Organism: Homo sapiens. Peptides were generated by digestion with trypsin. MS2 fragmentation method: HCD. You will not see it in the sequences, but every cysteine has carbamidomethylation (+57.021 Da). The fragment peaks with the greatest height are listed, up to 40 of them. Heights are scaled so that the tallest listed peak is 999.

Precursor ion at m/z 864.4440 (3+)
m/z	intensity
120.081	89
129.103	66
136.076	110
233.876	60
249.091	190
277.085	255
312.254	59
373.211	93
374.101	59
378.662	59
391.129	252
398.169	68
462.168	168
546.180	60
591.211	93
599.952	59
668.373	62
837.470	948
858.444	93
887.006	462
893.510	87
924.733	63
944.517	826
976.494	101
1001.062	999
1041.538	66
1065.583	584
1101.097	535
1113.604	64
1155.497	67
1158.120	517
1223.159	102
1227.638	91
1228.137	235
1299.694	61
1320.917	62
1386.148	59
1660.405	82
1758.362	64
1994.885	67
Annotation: 373.211 is y7^2+; 668.373 is y12^2+; 837.470 is y15^2+; 887.006 is y16^2+; 944.517 is y17^2+; 1001.062 is y18^2+; 1065.583 is y19^2+; 1101.097 is y20^2+; 1158.120 is y21^2+; 277.085 is b2; 391.129 is b3; 462.168 is b4; 591.211 is b5; 374.101 is b3-NH3; 398.169 is b4-CH4SO; 249.091 is a2; 858.444 is parent-H2O^3+; 120.081 is immonium F
Candidate sequences: {"M(+15.99)ENAELDVPIQSVFTRDLASIAR": "90%"}
Mods: oxidation on M1; Matched intensity: 78%; Backbone bonds with an ion: 9 of 22; Protein match: Thrombospondin-1 (THBS1, P07996); Order taken from the database: M1-E2, P9-Q11, S12-R16, D17-R23